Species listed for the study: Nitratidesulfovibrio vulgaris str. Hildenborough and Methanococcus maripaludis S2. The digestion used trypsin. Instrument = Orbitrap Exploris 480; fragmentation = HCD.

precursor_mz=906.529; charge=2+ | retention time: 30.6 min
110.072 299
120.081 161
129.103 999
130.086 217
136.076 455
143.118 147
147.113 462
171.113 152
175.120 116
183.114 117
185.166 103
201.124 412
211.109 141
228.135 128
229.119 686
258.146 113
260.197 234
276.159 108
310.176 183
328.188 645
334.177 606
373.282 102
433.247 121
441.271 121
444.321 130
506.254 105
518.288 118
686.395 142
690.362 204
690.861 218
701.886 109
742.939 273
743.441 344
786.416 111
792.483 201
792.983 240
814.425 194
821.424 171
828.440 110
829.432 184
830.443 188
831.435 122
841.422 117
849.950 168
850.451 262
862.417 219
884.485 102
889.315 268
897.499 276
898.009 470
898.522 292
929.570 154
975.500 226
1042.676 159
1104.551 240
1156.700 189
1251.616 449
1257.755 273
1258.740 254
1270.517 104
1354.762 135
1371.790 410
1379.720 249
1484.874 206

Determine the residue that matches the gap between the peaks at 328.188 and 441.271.
The distance between the peaks is 113.083, which fits the residue mass of leucine or isoleucine (L/I), 113.084.

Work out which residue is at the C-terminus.
K, that is, lysine.

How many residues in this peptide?
Peptide length = 16 residues.

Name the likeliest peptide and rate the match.
1) EVVLNTNLEEKVALIK (confidence 0.99)

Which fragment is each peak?
129.103 → y1-18
229.119 → b2
328.188 → b3
898.009 → parent-17^2
147.113 → y1
201.124 → a2
1371.790 → y12
743.441 → y13^2+i
742.939 → y13^2
1257.755 → y11
792.983 → y14^2+i
260.197 → y2
130.086 → y1-17
1484.874 → y13
792.483 → y14^2
1156.700 → y10
310.176 → b3-18
929.570 → y8
686.395 → y12^2
211.109 → b2-18
1354.762 → y12-17
444.321 → y4
441.271 → b4
373.282 → y3

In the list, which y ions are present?
y1, y2, y3, y4, y8, y10, y11, y12, y13 and y14.

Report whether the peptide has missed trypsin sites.
Missed cleavage count: 1; located after K11.

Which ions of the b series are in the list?
b2, b3 and b4.

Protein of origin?
Glutamyl-tRNA(Gln) amidotransferase subunit D (gatD, P61400, Methanococcus maripaludis), residues 280 to 295.